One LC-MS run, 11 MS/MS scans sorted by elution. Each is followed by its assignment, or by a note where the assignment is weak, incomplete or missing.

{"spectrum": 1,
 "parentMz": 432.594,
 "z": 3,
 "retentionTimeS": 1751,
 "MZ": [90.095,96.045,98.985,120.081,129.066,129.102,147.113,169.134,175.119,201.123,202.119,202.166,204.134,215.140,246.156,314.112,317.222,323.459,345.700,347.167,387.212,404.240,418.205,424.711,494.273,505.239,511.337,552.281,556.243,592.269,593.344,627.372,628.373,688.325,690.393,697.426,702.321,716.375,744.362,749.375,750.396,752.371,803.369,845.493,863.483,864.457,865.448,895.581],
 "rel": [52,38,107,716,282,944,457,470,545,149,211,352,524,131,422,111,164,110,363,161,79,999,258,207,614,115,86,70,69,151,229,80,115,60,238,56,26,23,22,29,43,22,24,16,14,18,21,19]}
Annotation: no ion series assigned
Top hit: none found
Neutral mass: 1294.760 Da

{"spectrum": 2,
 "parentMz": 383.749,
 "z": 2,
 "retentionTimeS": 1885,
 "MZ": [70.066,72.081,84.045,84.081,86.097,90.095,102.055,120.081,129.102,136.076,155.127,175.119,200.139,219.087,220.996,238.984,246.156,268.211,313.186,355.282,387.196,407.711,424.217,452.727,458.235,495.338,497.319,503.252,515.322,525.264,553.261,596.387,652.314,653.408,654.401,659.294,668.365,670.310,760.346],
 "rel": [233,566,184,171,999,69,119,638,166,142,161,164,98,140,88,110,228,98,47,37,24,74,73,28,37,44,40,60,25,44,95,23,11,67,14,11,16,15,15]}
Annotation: no ion series assigned
Top hit: no reliable match
Neutral mass: 765.483 Da

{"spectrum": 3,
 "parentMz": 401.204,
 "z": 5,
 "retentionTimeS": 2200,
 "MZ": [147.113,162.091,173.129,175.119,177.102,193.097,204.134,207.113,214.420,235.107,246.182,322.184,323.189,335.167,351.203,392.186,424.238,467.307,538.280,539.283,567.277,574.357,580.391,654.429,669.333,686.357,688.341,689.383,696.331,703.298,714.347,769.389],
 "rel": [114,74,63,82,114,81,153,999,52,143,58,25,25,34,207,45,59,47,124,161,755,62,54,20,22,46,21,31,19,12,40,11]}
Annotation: no ion series assigned
Top hit: no peptide assigned
Neutral mass: 2000.984 Da

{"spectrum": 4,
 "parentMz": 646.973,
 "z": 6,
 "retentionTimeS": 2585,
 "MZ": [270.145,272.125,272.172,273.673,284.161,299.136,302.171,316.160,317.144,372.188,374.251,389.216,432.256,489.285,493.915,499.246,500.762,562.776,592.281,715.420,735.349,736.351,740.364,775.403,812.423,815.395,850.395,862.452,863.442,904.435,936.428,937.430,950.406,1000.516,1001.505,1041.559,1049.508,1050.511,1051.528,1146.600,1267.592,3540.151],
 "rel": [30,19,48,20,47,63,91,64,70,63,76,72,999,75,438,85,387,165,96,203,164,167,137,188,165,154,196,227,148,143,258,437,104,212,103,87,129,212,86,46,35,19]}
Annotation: no ion series assigned
Top hit: unassigned
Neutral mass: 3875.794 Da

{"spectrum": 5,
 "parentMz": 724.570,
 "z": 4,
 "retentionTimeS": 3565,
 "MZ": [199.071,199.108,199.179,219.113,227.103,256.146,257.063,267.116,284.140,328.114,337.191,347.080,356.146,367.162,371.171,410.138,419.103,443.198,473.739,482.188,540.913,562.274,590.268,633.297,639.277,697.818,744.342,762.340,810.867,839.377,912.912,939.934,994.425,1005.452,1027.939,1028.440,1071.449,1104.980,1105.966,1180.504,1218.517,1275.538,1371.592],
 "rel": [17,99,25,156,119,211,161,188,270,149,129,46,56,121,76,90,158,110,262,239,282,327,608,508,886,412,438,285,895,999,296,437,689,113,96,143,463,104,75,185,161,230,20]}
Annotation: {"y6++": 337.191, "y9++ +ASD": 473.739, "y12++ +GFD": 633.297, "y13++ +E": 697.818, "y14++ +E": 762.340, "y15++ +P": 810.867, "y15+++": 540.913, "y16++ +G": 839.377, "y17++ +F": 912.912, "y19++ +DD": 1027.939, "y21++ +GP": 1104.980, "b4": 443.198, "b5 +F": 590.268, "b7 +PG": 744.342, "b10 +PDD": 1071.449, "b11 +F": 1218.517, "b12 +G": 1275.538, "a5": 562.274, "int(PE-CO)": 199.108, "int(PE)": 227.103, "int(PDD)": 328.114, "int(PEE)": 356.146, "int(PGPD)": 367.162, "int(PGPDD)": 482.188, "y19++ M+1": 1028.440}
Top hit: GRDNFPGPDDFGPEEGFDASDEAAR(+14.02)GR
Confidence in the match: 0.90
Lower-ranked matches: GRDNFPGPDDFGPEEGFDASDEAARGR(+14.02), 0.10
Localization is not certain.
Theoretical neutral mass: 2894.2492 Da; Intensity explained: 66%; Neutral mass: 2894.251 Da

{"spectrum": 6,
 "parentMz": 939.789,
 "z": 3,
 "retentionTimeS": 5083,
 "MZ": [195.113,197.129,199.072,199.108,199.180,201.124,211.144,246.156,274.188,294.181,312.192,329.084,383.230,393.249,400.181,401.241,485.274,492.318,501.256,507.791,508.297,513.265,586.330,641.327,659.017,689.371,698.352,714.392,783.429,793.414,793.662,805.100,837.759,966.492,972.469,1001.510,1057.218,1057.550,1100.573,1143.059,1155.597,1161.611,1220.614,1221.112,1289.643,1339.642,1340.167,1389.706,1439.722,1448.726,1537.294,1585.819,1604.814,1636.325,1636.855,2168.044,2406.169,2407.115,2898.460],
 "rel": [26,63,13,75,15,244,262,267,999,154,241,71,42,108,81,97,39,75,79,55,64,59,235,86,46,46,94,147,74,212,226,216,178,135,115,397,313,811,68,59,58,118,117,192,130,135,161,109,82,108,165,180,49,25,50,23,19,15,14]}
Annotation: no ion series assigned
Top hit: unidentified
Neutral mass: 2816.345 Da

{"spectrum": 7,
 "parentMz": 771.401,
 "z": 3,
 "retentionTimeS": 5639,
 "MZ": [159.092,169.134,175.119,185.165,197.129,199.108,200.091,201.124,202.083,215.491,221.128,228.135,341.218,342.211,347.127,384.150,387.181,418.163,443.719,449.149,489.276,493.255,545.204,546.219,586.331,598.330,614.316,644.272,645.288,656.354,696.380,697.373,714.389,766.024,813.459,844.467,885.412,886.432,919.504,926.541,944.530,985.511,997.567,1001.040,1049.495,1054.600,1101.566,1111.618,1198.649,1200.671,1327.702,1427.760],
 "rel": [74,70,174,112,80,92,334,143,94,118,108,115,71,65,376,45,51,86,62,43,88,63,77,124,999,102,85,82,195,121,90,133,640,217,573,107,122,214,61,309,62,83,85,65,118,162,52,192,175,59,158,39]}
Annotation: no ion series assigned
Top hit: unassigned
Neutral mass: 2311.181 Da

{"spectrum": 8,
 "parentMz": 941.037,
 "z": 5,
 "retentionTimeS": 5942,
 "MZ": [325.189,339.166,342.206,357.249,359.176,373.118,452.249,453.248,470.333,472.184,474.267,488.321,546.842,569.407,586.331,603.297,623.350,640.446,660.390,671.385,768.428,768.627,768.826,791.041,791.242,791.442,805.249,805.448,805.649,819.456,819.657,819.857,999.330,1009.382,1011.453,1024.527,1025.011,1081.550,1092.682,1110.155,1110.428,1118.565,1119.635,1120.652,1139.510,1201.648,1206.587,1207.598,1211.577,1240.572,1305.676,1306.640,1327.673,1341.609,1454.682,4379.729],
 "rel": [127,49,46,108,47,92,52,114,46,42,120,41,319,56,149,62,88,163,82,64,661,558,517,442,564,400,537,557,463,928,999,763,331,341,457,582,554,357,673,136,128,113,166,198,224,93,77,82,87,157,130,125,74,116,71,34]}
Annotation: no ion series assigned
Top hit: no confident match
Neutral mass: 4700.149 Da
Some peaks fit a peptide that may have been co-isolated: FAEKEELMLVHSLEYIDLMETTQYMNEGELR (4+), giving y4 474.267, y8 1011.453, y9 1139.510, b11 1327.673, y11 1341.609

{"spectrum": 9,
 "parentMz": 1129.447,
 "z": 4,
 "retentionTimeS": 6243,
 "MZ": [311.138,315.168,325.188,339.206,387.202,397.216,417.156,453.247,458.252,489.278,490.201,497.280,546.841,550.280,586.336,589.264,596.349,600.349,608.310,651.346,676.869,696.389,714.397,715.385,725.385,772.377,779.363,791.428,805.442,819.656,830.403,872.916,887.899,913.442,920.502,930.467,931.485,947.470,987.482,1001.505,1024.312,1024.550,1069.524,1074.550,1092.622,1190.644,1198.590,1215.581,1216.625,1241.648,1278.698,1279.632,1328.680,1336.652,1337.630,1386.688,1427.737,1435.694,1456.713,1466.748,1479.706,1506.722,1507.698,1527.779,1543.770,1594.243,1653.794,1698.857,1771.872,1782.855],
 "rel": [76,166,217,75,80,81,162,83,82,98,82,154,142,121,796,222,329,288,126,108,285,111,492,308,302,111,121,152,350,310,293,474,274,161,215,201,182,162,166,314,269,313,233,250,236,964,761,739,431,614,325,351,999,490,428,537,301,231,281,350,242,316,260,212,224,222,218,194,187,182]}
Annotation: no ion series assigned
Top hit: no confident match
Neutral mass: 4513.759 Da

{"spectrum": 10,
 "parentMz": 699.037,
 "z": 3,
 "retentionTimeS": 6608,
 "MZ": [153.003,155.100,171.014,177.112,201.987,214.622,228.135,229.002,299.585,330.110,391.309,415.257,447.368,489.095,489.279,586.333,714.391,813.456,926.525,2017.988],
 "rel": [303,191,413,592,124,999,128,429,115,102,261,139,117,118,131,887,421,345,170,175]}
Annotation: no ion series assigned
Top hit: unidentified
Neutral mass: 2094.089 Da

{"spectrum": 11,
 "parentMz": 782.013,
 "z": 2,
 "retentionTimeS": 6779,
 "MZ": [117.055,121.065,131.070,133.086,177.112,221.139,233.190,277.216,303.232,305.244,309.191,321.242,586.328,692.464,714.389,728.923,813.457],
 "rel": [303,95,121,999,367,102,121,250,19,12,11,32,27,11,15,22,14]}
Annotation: no ion series assigned
Top hit: unidentified
Neutral mass: 1562.011 Da

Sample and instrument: In terms of species, the sample is from Mus musculus. The sample: material: nuclear extract; extract: GFP-trap immunoprecipitate. Proteins were digested with trypsin. Peptides were fragmented with HCD and the spectra were recorded on Q Exactive HF-X.